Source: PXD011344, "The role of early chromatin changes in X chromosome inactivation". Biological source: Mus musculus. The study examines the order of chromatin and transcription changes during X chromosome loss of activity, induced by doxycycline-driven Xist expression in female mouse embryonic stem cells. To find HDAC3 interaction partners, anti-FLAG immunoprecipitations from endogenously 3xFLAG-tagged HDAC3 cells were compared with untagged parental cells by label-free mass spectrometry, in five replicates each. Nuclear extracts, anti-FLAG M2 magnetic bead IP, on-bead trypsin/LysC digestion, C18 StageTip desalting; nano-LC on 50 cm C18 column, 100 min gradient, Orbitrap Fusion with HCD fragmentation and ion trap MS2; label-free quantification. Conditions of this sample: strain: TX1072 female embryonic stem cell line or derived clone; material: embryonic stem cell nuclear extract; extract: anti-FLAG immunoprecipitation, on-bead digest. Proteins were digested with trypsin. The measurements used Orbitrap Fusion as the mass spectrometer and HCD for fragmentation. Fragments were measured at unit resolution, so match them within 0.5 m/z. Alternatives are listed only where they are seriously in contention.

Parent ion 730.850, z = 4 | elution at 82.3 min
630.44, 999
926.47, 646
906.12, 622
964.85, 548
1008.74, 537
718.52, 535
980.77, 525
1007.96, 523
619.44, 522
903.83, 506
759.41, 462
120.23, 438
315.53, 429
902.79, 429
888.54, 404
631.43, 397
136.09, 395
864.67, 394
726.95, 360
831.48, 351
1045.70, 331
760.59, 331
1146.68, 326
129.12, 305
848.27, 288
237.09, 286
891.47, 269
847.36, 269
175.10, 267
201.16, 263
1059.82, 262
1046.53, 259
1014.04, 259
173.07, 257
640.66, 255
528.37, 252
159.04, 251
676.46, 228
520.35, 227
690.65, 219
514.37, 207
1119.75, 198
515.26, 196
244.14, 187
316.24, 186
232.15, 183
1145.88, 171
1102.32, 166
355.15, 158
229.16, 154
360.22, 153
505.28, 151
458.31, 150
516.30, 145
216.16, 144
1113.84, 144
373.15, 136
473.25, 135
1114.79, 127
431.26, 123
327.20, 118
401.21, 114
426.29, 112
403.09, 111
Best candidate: RVTYVVLDEADRMFDM(ox)GFEPQVMR
Confidence in the match: likely
Also possible: RVTYVVLDEADRM(ox)FDMGFEPQVMR [long shot]
Protein: Probable ATP-dependent RNA helicase DDX46 (Ddx46, Q569Z5); Organism: Mus musculus
Peak identities for the first candidate: {"y1": 175.10, "y5": 630.44, "y6": 759.41, "y17^2": 1045.70, "y18^2": 1102.32, "b4": 520.35, "b5": 619.44, "b6": 718.52, "b7": 831.48, "b10": 1146.68, "b15^2": 906.12, "b17^2": 1007.96, "a1": 129.12, "F immonium": 120.23, "Y immonium": 136.09, "y5 iso1": 631.43}